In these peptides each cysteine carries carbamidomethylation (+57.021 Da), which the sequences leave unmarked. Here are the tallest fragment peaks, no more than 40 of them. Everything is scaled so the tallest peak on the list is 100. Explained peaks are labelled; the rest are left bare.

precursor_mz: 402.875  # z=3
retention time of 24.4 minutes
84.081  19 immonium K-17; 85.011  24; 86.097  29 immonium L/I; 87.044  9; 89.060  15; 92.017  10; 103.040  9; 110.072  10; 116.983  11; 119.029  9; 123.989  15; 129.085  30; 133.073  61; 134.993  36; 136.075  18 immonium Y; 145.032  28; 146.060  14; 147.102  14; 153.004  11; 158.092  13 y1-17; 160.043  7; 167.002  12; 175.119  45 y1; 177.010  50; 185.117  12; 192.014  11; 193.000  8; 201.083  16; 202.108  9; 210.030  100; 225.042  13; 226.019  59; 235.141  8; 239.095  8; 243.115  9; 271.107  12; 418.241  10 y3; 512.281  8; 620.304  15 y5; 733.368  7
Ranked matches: {"NPYVLSDKDR": 0.90}
Modifications: none; Monoisotopic mass: 1205.6041 Da; Matched intensity: 18%; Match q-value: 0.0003; From protein: Leucyl-cystinyl aminopeptidase (Lnpep, Q8C129); Location: 719-728; Species: Mus musculus; Residues the ladder does not order: N1-L5, S6-D7, K8-D9

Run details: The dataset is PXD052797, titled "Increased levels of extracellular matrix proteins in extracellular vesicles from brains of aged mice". The analysed material came from Mus musculus. Experimental condition: strain: C57BL/6J; material: brain extracellular vesicles. Proteins were cut into peptides with trypsin. Acquired on Q Exactive HF.